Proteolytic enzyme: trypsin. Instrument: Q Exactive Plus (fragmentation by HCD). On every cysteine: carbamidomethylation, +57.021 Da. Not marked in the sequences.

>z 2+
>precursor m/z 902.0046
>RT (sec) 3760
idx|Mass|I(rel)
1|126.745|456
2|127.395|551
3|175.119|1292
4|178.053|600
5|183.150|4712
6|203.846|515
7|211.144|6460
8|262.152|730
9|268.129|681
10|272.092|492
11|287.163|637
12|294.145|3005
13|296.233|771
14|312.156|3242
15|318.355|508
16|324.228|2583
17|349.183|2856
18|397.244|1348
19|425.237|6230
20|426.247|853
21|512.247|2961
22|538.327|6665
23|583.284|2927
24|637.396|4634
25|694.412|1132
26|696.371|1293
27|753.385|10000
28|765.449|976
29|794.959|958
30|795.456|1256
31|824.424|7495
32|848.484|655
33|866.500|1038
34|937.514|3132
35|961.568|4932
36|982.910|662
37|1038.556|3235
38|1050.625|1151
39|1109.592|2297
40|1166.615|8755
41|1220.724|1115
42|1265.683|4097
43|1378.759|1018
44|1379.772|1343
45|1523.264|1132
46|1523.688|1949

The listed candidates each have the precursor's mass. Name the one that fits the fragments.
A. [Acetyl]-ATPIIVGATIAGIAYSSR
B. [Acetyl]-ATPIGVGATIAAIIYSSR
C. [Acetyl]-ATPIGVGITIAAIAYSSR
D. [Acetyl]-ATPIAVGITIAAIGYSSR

[Acetyl]-ATPIIVGATIAGIAYSSR, labeled A.

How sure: 0.99
Annotation: y1 175.12, int(PI-CO) 183.15, int(PI) 211.14, y2 262.15, b3-H2O 294.15, b3 312.16, int(PII) 324.23, y3 349.18, a4 397.24, b4 425.24, y4 512.25, b5 538.33, y5 583.28, b6 637.40, b7 694.41, y6 696.37, y7 753.39, b8 765.45, y16²⁺ 794.96, y16²⁺ isotope 795.46, y8 824.42, b9-H2O 848.48, b9 866.50, y9 937.51, b10-H2O 961.57, y10 1038.56, b11 1050.63, y11 1109.59, y12 1166.62, b13 1220.72, y13 1265.68, y14 1378.76, y14 isotope 1379.77